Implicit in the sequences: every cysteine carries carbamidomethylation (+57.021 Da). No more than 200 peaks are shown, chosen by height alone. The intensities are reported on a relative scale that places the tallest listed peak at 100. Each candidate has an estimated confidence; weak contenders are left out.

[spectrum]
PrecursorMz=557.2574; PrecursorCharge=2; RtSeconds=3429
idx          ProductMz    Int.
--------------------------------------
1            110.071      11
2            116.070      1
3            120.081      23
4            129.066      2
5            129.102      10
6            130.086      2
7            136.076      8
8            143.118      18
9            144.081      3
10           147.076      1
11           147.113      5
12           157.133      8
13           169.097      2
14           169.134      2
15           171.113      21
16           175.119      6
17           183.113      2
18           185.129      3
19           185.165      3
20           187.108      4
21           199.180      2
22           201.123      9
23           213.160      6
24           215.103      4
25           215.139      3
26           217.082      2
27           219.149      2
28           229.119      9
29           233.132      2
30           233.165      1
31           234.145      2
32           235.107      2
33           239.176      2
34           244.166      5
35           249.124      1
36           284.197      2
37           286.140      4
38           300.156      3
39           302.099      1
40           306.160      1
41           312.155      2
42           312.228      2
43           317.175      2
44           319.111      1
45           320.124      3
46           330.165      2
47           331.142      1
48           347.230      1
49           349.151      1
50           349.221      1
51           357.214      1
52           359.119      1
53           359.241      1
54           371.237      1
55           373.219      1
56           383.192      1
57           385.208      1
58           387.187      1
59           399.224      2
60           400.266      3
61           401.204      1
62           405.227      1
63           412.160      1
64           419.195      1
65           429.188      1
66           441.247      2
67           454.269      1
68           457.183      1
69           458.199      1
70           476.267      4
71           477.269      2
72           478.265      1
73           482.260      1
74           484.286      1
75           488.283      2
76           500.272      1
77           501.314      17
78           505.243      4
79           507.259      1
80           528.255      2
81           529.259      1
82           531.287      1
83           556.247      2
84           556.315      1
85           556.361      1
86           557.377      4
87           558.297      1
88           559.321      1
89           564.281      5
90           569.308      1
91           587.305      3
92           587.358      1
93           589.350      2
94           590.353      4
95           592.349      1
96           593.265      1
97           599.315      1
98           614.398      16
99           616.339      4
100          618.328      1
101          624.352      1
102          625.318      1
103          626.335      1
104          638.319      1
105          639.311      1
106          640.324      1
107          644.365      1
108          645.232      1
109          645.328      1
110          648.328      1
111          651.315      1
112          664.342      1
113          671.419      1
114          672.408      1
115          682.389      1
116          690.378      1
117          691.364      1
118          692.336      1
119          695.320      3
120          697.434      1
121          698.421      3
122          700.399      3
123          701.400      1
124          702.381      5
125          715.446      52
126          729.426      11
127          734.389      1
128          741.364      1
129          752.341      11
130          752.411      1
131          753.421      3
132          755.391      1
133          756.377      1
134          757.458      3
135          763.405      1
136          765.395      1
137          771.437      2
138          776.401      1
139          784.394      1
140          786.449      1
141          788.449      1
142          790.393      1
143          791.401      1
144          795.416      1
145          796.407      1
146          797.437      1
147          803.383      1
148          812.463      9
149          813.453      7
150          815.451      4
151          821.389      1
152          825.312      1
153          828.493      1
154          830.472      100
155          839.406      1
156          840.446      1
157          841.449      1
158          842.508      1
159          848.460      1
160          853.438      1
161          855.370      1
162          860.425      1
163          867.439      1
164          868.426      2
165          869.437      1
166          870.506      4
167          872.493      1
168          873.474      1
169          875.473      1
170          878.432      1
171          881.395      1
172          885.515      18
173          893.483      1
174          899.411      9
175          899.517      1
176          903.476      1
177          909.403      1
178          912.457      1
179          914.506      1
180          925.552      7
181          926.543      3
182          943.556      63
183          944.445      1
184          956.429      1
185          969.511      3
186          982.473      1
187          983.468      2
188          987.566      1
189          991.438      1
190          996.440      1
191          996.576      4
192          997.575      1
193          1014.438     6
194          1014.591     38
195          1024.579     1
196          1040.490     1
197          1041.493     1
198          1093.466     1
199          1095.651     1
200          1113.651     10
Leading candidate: VDFGMGCLSK - 0.90
Modifications: only the fixed ones
Molecular formula: C47H76N12O15S2
Calculated monoisotopic mass: 1112.4995 Da
Precursor mass error: +0.7 ppm
Share of listed intensity explained: 12%
Observed mass: 1112.500 Da
Fragment annotation: [(120.081, "F immonium"), (129.102, "y1-H2O"), (130.086, "y1-NH3"), (147.113, "y1"), (187.108, "a2"), (215.103, "b2"), (234.145, "y2"), (347.230, "y3"), (419.195, "b4"), (507.259, "y4"), (564.281, "y5"), (695.320, "y6"), (752.341, "y7"), (881.395, "y8-H2O"), (899.411, "y8"), (1014.438, "y9")]

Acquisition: enzyme=trypsin. The instrument was Orbitrap Exploris 480.